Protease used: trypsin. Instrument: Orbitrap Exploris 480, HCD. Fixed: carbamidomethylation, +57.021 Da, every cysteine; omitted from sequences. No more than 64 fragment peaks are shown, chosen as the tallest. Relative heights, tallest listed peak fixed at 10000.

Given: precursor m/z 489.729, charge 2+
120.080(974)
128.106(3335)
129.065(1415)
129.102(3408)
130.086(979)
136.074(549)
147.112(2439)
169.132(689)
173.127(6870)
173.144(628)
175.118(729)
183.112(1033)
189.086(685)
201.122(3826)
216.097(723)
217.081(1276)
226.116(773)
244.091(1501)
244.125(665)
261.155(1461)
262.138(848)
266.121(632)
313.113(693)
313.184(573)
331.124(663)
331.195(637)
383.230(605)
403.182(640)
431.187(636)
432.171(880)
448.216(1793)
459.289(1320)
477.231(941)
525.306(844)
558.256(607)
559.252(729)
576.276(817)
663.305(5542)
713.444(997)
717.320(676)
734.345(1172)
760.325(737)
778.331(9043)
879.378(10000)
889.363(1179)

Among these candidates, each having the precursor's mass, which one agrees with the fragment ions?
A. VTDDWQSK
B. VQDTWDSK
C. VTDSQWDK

Chosen: C (VTDSQWDK). Matched b and y ions stand at 5 for A, 2 for B and 10 for C.

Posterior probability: 0.99
Marked peaks: 147.112 y1; 262.138 y2; 448.216 y3; 576.276 y4; 663.305 y5; 778.331 y6; 879.378 y7; 201.122 b2; 403.182 b4; 717.320 b6; 129.102 y1-H2O; 130.086 y1-NH3; 244.125 y2-H2O; 431.187 y3-NH3; 559.252 y4-NH3; 760.325 y6-H2O; 183.112 b2-H2O; 173.127 a2; 189.086 int TD-CO; 216.097 int SQ; 217.081 int TD; 313.113 int DSQ-H2O; 331.124 int DSQ; 432.171 int TDSQ